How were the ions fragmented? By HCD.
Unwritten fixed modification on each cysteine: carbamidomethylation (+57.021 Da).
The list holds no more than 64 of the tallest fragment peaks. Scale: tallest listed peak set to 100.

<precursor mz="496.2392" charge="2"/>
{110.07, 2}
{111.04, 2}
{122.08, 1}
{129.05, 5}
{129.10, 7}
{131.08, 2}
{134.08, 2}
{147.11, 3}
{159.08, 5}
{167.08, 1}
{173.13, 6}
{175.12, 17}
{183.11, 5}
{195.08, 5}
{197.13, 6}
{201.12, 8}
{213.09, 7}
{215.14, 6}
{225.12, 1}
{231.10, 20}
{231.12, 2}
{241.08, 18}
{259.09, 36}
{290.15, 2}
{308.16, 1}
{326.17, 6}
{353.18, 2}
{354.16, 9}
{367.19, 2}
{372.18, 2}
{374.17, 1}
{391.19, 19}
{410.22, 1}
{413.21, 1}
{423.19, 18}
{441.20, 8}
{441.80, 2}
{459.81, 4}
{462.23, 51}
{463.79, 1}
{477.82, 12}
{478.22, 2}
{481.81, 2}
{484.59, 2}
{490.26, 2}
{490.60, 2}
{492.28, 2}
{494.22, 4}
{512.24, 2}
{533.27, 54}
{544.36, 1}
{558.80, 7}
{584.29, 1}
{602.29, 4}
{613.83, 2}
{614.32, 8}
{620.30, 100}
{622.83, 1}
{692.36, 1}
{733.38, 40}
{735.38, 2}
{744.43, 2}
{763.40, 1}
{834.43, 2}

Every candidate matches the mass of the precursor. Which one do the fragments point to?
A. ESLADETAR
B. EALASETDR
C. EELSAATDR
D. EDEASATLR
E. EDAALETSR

Candidate C. b and y ions matched to peaks: 1 for A, 3 for B, 10 for C, 1 for D and 1 for E.

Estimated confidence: high
Peak labels: 620.30 is y6, 533.27 is y5, 462.23 is y4, 733.38 is y7, 259.09 is b2, 231.10 is a2, 391.19 is y3, 241.08 is b2-H2O, 175.12 is y1, 354.16 is b3-H2O, 441.20 is b4-H2O, 201.12 is LS internal, 173.13 is LS-CO internal, 159.08 is SA internal, 183.11 is LS-H2O internal, 602.29 is y6-H2O, 367.19 is y7 2+, 290.15 is y2, 131.08 is SA-CO internal, 372.18 is b3, 512.24 is b5-H2O, 374.17 is y3-NH3